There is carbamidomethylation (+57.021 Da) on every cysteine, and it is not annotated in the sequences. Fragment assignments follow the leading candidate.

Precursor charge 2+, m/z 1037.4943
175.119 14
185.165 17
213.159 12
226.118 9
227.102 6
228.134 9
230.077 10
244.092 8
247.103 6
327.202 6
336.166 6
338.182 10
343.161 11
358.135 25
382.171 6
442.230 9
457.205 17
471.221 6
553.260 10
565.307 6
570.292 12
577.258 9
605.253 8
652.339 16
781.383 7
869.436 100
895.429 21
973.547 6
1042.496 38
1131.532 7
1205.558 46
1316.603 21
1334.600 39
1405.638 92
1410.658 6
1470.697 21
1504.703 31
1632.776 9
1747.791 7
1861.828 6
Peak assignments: 175.119: y1 +R, 338.182: y2 +Y, 565.307: y4 +QV, 652.339: y5 +S, 781.383: y6 +E, 895.429: y7 +N, 1042.496: y8 +F, 1205.558: y9 +Y, 1334.600: y10 +E, 1405.638: y11 +A, 1504.703: y12 +V, 1632.776: y13 +Q, 1747.791: y14 +D, 1861.828: y15 +N, 213.159: b2 +VI, 327.202: b3 +N, 442.230: b4 +D, 570.292: b5 +Q, 869.436: b8 +VAE, 553.260: b5-NH3, 185.165: a2, 228.134: int(IN), 230.077: int(ND), 244.092: int(DQ), 343.161: int(IND), 358.135: int(NDQ), 457.205: int(NDQV), 471.221: int(INDQ)
Rank 1: VINDQVAEYFNESQVYR
Probability correct: 0.90
Competing matches: n/a
Molecular formula: C92H136N24O31
Monoisotopic mass: 2072.9803 Da
Error: -3.0 ppm
Bond coverage: 14 of 16
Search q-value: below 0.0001
Measured neutral mass: 2072.974 Da
Order taken from the database: V1-I2, Q14-V15

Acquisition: Enzymatic digestion was performed using trypsin. Data were collected with HCD fragmentation on Q Exactive HF.